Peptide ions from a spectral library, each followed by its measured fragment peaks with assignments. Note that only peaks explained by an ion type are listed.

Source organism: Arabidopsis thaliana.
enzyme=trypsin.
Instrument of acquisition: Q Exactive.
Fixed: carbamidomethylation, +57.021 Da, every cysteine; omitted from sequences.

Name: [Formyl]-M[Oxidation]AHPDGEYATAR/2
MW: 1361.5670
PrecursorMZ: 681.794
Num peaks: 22
136.076 2 imm(Y)
158.093 2 y1-NH3
175.120 7 y1
176.039 3 b1
213.089 2 int PD
235.120 2 int HP
320.136 15 b3-CH4SO
356.140 25 a3
366.127 2 b3-H2O
384.135 17 b3
399.155 2 int PDGE
490.231 3 y9²⁺
549.754 4 y10-H2O²⁺
558.759 4 y10²⁺
581.309 6 y5
649.794 22 parent-CH4SO²⁺
672.791 2 parent-H2O²⁺
767.372 19 y7
882.396 8 y8
961.442 3 y9-H2O
962.427 3 y9-NH3
979.453 100 y9
Conf.: 90%